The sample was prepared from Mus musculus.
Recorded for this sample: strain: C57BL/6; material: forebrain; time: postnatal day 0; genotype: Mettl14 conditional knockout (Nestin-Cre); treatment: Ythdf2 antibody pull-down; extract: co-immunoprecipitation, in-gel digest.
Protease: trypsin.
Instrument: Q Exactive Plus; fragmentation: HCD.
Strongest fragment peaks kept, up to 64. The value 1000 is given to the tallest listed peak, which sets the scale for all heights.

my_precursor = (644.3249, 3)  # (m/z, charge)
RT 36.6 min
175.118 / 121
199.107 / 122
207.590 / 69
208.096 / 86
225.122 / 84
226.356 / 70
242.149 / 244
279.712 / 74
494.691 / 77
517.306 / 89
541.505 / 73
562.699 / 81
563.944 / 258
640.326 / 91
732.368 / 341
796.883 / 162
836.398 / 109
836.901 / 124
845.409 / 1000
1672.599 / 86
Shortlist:
1. LQPEGQTSGSSRADGVSVR (fairly high)
Chemical formula: C77H131N27O31
Share of listed intensity explained: 75%
Backbone bonds with an ion: 5 of 18
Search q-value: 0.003
Organism: Mus musculus
Residues whose order the peaks leave open: L1-Q2, G5-D14, G15-V18
Peak annotations: 175.118 = y(1); 225.122 = b(2)-NH3; 242.149 = b(2); 517.306 = y(5); 563.944 = y(17)^3; 732.368 = y(15)^2; 796.883 = y(16)^2; 836.398 = y(17)-H2O^2; 836.901 = y(17)-NH3^2; 845.409 = y(17)^2